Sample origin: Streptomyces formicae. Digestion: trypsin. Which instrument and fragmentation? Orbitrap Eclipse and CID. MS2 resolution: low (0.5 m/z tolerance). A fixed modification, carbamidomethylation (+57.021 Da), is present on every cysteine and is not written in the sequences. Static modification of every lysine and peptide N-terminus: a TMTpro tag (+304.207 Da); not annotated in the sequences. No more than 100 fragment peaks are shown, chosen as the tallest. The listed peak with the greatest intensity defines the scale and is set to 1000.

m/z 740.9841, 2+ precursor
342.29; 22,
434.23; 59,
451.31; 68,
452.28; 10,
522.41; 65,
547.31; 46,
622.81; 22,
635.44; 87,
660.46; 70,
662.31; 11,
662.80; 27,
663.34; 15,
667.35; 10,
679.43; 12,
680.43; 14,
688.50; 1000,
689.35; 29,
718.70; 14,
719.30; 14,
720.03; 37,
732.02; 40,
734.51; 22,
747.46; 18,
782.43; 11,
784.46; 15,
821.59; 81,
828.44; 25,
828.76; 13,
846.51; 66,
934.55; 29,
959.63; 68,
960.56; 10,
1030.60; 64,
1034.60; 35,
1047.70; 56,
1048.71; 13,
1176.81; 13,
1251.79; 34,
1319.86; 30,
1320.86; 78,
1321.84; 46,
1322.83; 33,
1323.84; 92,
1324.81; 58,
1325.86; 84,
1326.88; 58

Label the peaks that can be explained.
{"434.23": "b1", "451.31": "y1", "452.28": "y1 13C", "522.41": "y2", "547.31": "b2", "635.44": "y3", "660.46": "b3", "732.02": "parent-H2O 2+", "734.51": "y4", "747.46": "b4", "821.59": "y5", "828.44": "b5-H2O", "846.51": "b5", "934.55": "y6", "959.63": "b6", "960.56": "b6 13C", "1030.60": "b7", "1047.70": "y7", "1048.71": "y7 13C"}

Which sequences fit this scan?
ELLSVLAK [confident]

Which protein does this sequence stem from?
J domain-containing protein (KY5_4105, A0A291QCD3), residues 233 to 240.